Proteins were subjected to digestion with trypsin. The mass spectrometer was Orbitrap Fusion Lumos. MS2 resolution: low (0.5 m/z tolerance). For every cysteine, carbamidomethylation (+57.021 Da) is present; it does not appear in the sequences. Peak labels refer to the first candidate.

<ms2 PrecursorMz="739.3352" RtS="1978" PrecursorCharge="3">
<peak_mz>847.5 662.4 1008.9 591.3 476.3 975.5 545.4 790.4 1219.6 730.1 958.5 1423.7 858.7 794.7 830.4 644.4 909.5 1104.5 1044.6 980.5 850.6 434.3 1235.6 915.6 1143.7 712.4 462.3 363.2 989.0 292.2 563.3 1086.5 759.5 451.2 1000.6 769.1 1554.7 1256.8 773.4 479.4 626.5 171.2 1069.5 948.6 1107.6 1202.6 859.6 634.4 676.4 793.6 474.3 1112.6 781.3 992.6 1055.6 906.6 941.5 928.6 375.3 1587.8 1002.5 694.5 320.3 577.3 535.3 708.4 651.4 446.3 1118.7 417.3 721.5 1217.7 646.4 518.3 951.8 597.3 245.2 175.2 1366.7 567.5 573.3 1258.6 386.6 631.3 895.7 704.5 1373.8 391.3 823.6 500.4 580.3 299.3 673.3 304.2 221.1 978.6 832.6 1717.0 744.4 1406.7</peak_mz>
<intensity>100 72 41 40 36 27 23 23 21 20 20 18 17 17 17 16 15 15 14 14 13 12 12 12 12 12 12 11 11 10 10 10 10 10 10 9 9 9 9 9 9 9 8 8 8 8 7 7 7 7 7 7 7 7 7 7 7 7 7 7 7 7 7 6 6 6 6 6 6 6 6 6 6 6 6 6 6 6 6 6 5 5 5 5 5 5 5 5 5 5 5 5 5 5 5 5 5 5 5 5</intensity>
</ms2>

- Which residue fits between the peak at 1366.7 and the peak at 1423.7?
  Gap 57.0: glycine (G), residue mass 57.0.

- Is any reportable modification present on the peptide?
  No modification to report.

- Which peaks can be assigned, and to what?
  y8: 847.5
y6 or b7: 662.4
y5: 591.3
y4: 476.3
y9: 975.5
b6-H2O: 545.4
y7: 790.4
y11: 1219.6
y9-NH3: 958.5
y13: 1423.7
y8-NH3: 830.4
b7-H2O or y6-H2O: 644.4
y10: 1104.5
a5: 434.3
y13 2+: 712.4
b5: 462.3
b4: 363.2
b3: 292.2
b6: 563.3
y10-H2O: 1086.5
b15-H2O 2+ or y14-H2O 2+: 769.1
y14 or b15: 1554.7
y7-NH3: 773.4
y11-NH3: 1202.6
a7: 634.4
b13-H2O 2+: 676.4
b8: 793.6
b11: 1112.6
y3: 375.3
a6: 535.3
y1: 175.2
y12: 1366.7
y5-H2O: 573.3
y2: 304.2
b2: 221.1
b9-H2O: 832.6
y13-NH3: 1406.7

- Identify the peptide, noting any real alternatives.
  YGAAVTVMGFDEQGQADTAER
Probability correct: 0.99

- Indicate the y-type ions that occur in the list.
  y1, y2, y3, y4, y5, y7, y8, y9, y10, y11, y12 and y13.